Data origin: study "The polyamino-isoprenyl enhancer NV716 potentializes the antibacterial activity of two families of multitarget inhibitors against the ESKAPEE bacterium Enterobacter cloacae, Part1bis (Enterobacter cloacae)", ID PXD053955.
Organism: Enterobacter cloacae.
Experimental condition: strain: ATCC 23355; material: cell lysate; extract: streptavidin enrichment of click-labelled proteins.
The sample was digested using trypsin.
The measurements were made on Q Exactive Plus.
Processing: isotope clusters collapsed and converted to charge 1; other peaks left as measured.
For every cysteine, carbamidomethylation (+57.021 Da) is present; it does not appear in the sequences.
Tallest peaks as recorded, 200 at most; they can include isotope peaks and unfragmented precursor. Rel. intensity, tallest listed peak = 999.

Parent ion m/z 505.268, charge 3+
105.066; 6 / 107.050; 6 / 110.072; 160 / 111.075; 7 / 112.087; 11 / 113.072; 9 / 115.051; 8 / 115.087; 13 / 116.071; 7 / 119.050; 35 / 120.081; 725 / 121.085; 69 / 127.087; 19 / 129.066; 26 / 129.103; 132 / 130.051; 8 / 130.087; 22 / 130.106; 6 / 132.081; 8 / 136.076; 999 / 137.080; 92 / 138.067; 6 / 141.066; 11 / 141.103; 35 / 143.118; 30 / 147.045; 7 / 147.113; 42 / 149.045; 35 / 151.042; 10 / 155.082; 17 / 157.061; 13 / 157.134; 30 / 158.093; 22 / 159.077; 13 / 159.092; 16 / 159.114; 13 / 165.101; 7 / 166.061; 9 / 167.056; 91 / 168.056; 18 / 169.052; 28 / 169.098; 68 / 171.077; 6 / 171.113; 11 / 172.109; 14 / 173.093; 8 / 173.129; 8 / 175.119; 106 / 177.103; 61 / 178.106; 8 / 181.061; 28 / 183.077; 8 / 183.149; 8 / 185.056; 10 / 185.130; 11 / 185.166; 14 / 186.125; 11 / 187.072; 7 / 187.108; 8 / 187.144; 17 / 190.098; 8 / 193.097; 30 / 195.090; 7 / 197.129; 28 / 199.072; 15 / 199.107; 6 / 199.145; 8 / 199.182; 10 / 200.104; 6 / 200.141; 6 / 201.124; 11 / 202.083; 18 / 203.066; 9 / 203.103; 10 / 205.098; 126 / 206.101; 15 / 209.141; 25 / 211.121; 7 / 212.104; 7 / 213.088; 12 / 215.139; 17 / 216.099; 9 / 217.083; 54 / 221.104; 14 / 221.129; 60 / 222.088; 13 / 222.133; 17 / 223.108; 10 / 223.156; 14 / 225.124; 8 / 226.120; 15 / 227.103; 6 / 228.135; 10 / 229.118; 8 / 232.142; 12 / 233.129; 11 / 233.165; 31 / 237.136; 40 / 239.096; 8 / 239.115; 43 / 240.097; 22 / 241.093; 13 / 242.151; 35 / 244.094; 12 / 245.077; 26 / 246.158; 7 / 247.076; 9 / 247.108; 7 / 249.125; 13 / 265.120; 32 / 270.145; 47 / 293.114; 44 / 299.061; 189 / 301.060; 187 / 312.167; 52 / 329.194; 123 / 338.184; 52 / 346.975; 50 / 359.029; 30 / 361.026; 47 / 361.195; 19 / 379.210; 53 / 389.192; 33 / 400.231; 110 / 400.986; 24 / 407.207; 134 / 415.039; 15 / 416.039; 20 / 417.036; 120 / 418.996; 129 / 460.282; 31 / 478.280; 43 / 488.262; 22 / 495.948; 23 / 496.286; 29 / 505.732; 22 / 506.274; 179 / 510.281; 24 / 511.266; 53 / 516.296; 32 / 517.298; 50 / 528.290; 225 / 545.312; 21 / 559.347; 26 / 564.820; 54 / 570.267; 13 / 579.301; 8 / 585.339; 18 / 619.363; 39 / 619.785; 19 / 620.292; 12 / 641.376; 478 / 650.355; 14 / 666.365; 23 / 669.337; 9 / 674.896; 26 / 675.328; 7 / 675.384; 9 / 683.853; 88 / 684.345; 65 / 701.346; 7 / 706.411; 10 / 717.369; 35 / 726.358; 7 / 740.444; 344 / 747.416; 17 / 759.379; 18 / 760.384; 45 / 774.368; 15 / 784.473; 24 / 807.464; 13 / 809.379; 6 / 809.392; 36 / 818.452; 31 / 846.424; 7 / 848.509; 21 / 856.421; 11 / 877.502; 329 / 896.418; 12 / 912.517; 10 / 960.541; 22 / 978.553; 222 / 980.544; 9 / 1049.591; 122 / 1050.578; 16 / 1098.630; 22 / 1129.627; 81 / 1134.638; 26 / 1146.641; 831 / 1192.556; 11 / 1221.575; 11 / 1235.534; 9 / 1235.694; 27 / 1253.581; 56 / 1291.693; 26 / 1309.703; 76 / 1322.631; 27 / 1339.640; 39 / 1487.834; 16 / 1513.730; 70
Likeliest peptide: FGYPATHVIQAPGR
Chance of being right: 0.99
Other possibilities: n/a
Elemental formula: C70H104N20O18; Measured neutral mass: 1512.782 Da; Residues the ladder does not order: F1-G2
Labelled peaks: 110.07 = imm H | 111.08 = imm H M+1 | 112.09 = imm R-NH3 | 120.08 = imm F | 121.09 = imm F M+1 | 127.09 = internal PG-CO | 136.08 = imm Y | 137.08 = imm Y M+1 | 141.10 = internal PA-CO | 155.08 = internal PG | 158.09 = y1-NH3 | 165.10 = y3²⁺ | 169.10 = internal PA | 172.11 = internal QA-CO | 173.09 = internal AT | 175.12 = y1 | 177.10 = a2 | 178.11 = a2 M+1 | 200.10 = internal QA | 205.10 = b2 | 206.10 = b2 M+1 | 209.14 = internal HV-CO | 211.12 = internal TH-CO | 221.10 = internal TH-H2O | 226.12 = internal APG | 232.14 = y2 | 237.14 = internal HV | 239.12 = internal TH | 242.15 = internal IQ | 270.15 = internal PAT | 312.17 = y3-NH3 | 329.19 = y3 | 338.18 = internal THV | 400.23 = y4 | 407.21 = internal PATH | 478.28 = internal HVIQ | 506.27 = internal PATHV | 511.27 = y5-NH3 | 516.30 = y10-H2O²⁺ | 528.29 = y5 | 564.82 = y11-H2O²⁺ | 641.38 = y6 | 740.44 = y7 | 877.50 = y8 | 960.54 = y9-H2O | 978.55 = y9 | 1049.59 = y10 | 1146.64 = y11 | 1291.69 = y12-H2O | 1309.70 = y12